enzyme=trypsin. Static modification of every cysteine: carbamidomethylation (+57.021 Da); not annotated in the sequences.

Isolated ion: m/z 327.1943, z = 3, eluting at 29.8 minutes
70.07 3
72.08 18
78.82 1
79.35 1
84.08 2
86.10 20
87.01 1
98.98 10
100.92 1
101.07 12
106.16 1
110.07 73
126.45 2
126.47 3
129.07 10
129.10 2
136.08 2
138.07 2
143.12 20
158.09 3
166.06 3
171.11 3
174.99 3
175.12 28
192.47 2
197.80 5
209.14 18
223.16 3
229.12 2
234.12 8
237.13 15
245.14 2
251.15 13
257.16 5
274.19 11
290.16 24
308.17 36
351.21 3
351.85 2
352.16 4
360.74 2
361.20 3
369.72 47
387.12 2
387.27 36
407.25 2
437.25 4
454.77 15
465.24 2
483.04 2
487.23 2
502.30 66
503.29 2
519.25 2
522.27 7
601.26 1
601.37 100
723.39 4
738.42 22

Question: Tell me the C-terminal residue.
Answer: The residue is arginine (R).

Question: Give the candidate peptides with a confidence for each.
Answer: AGLHVDLVR (0.99)

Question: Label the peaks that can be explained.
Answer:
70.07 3 ?
72.08 18 Imm-V
78.82 1 ?
79.35 1 ?
84.08 2 ?
86.10 20 Imm-L/I
87.01 1 ?
98.98 10 ?
100.92 1 ?
101.07 12 a2
106.16 1 ?
110.07 73 Imm-H
126.45 2 ?
126.47 3 ?
129.07 10 b2
129.10 2 ?
136.08 2 ?
138.07 2 ?
143.12 20 int. GL-CO
158.09 3 y1-NH3
166.06 3 ?
171.11 3 int. GL
174.99 3 ?
175.12 28 y1
192.47 2 ?
197.80 5 ?
209.14 18 int. HV-CO
223.16 3 int. LH-CO
229.12 2 int. DL
234.12 8 ?
237.13 15 int. HV
245.14 2 ?
251.15 13 int. LH
257.16 5 y2-NH3
274.19 11 y2
290.16 24 ?
308.17 36 int. GLH
351.21 3 ?
351.85 2 ?
352.16 4 int. HVD
360.74 2 ?
361.20 3 b4-H2O
369.72 47 y6^2
387.12 2 ?
387.27 36 y3
407.25 2 ?
437.25 4 ?
454.77 15 y8^2
465.24 2 int. LHVD
483.04 2 ?
487.23 2 ?
502.30 66 y4
503.29 2 ?
519.25 2 ?
522.27 7 ?
601.26 1 ?
601.37 100 y5
723.39 4 ?
738.42 22 y6

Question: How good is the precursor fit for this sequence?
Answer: Since the calculated m/z is 327.1943, the error works out to 0.0 ppm.

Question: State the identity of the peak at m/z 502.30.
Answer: The peak at m/z 502.30 comes from y4, that is, the last 4 residues (DLVR), charge 1+.

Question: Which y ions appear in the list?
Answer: y1, y2, y3, y4, y5, y6 and y8.